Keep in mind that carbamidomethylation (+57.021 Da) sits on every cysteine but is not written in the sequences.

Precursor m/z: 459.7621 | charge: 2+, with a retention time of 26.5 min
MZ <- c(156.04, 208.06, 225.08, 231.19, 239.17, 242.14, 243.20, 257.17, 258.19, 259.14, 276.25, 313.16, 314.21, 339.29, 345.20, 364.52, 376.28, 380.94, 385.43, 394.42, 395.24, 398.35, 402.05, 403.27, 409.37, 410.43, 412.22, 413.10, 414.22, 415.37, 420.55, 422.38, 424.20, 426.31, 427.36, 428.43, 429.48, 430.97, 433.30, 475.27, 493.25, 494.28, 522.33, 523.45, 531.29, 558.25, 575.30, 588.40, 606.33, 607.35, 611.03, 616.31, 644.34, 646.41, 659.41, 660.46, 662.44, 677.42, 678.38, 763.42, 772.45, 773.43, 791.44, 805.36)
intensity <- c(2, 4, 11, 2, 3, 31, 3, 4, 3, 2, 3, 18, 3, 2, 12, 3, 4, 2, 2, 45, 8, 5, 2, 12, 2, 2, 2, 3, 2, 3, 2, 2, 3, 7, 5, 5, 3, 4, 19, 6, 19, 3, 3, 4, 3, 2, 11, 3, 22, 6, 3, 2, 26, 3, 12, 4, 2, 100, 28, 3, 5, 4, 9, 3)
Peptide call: IQAIVHTH (99%)
Matched intensity: 68%
Cleavages seen: 6 of 7
Source protein: L-ribulose-5-phosphate 4-epimerase (araD, Q600L6)
Residues: 96-103
Species: Mesomycoplasma hyopneumoniae
Observed mass: 917.510 Da
Order taken from the database: V5-H6
Ion assignments: {"156.04": "y1", "225.08": "b2-NH3", "242.14": "b2", "257.17": "y2", "313.16": "b3", "394.42": "y7-H2O^2 or y3", "403.27": "y7^2", "426.31": "b4", "475.27": "y4-H2O", "493.25": "y4", "494.28": "y4 M+1", "588.40": "y5-H2O", "606.33": "y5", "607.35": "y5 M+1", "644.34": "b6-H2O", "659.41": "y6-H2O", "660.46": "y6-H2O M+1", "662.44": "b6", "677.42": "y6", "678.38": "y6 M+1", "763.42": "b7", "805.36": "y7"}

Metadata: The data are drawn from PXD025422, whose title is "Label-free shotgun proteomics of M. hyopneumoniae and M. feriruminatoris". Species in the dataset: Mesomycoplasma hyopneumoniae 232 and Mycoplasma feriruminatoris. Experimental condition: strain: 232; material: cells; medium: Hayflick medium without glucose with 0.5% sodium pyruvate; time: 48 h growth. The protein sample was treated with trypsin for digestion. The peptide ions were fragmented by CID; the mass spectrometer was LTQ Orbitrap Velos. Fragment m/z values are accurate only to about 0.5.